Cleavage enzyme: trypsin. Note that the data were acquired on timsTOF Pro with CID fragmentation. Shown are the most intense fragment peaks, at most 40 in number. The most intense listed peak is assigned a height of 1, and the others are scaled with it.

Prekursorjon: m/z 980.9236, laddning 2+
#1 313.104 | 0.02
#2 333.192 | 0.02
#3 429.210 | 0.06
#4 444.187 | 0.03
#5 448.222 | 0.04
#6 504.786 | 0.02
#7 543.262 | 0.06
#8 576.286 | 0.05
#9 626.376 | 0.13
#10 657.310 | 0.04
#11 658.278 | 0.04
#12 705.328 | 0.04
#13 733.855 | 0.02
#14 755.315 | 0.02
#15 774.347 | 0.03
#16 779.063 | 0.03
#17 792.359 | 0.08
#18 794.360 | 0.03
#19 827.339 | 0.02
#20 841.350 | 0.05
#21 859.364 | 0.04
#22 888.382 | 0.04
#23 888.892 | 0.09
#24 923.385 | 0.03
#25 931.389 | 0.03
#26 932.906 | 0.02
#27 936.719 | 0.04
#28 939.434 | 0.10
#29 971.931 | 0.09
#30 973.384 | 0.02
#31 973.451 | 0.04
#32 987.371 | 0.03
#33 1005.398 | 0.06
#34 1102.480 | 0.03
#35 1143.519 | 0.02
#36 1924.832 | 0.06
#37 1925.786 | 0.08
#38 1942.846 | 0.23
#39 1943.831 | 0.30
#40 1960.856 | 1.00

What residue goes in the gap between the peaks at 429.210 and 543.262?
Delta = 114.052; match: asparagine (N) (residue mass 114.043).

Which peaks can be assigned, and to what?
y3+ = 333.19 | b4+ = 429.21 | internal-SQNN = 444.19 | y4+ = 448.22 | b5+ = 543.26 | y5+ = 576.29 | b6+ = 658.28 | y6+ = 705.33 | b7-NH3+ = 755.32 | y7-H2O+ = 774.35 | y7+ = 792.36 | b8-H2O+ = 841.35 | b8+ = 859.36 | y16++ = 931.39 | y8+ = 939.43 | precursor-H2O++ = 971.93 | b9-NH3+ = 1005.40 | y9+ = 1102.48 | precursor+ = 1960.86

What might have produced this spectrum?
VSQNNDNSYFSEQDGTR, probability 0.99

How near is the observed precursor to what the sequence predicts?
The theoretical value, m/z 980.9170, yields a relative error of +6.7 ppm.